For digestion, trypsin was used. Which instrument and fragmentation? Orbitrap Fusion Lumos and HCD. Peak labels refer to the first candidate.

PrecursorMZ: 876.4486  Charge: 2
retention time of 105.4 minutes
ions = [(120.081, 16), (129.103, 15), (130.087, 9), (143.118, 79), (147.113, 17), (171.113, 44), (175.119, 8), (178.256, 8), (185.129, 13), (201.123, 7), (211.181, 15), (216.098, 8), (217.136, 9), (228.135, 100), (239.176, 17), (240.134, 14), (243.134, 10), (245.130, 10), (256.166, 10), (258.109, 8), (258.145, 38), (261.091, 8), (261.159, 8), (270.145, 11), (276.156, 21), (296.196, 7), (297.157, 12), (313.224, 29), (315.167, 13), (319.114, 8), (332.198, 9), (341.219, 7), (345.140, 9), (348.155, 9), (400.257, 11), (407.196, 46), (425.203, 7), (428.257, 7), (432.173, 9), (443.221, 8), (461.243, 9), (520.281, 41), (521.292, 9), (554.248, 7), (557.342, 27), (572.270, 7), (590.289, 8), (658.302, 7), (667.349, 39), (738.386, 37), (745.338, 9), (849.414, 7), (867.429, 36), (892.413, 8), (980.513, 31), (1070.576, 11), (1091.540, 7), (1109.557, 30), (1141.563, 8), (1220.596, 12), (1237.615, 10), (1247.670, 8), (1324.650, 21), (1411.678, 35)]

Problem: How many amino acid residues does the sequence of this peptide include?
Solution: It has 16 residues.

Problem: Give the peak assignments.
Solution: 147.113 y1, 276.156 y2, 407.196 y3, 520.281 y4, 667.349 y5, 738.386 y6, 867.429 y7, 980.513 y8, 1109.557 y9, 1237.615 y10, 1324.650 y11, 1411.678 y12, 171.113 b2, 228.135 b3, 341.219 b4, 129.103 y1-H2O, 130.087 y1-NH3, 258.145 y2-H2O, 849.414 y7-H2O, 1091.540 y9-H2O, 1220.596 y10-NH3, 143.118 a2, 313.224 a4, 201.123 internal LS, 216.098 internal SQ, 217.136 internal LM-CO, 243.134 internal EL, 245.130 internal LM, 258.109 internal QE, 261.091 internal ME, 261.159 internal FL, 332.198 internal AFL, 345.140 internal SQE, 348.155 internal EAF, 432.173 internal SSQE, 461.243 internal LEAF, 120.081 Imm-F

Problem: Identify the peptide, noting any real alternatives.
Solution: GLGLSSQELEAFLMEK
Confidence: firm